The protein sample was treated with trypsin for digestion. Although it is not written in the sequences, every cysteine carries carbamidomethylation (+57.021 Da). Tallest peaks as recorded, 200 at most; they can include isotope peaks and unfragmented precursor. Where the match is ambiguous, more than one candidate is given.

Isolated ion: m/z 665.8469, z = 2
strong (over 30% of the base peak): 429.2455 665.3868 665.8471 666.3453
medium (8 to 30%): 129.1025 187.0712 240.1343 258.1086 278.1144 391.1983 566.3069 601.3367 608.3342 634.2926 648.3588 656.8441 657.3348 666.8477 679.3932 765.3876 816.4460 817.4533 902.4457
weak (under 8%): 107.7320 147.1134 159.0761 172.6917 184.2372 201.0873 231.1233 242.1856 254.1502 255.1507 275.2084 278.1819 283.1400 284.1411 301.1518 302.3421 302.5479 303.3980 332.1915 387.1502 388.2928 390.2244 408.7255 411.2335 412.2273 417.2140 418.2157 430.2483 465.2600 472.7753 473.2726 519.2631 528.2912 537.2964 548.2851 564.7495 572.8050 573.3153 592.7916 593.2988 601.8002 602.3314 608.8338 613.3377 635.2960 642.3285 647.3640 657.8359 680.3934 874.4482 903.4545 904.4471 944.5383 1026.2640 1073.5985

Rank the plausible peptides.
DAAEKHLHPGGAK (0.99)

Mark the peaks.
y1 = 147.1134; y4 = 332.1915; y5 = 429.2455; y6 = 566.3069; y7 = 679.3932; y8 = 816.4460; y8²⁺ = 408.7255; y9 = 944.5383; y9²⁺ = 472.7753; y10 = 1073.5985; y10²⁺ = 537.2964; y11²⁺ = 572.8050; y12²⁺ = 608.3342; b2 = 187.0712; b3 = 258.1086; b4 = 387.1502; b7 = 765.3876; b8 = 902.4457; b12²⁺ = 592.7916; y1-H2O = 129.1025; y10-H2O²⁺ = 528.2912; b6-H2O = 634.2926; a2 = 159.0761; a8 = 874.4482; prec-H2O²⁺ = 656.8441; prec-NH3²⁺ = 657.3348; prec²⁺ = 665.8471; internal-AE = 201.0873; internal-PGGA = 283.1400; y5+i = 430.2483; y9²⁺+i = 473.2726; b12²⁺+i = 593.2988; y12²⁺+i = 608.8338; b6-H2O+i = 635.2960; prec-NH3²⁺+i = 657.8359; prec²⁺+i = 666.3453; prec²⁺+2i = 666.8477; y7+i = 680.3934; y8+i = 817.4533; b8+i = 903.4545

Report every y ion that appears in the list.
y1, y4, y5, y6, y7, y8, y9, y10, y11 and y12.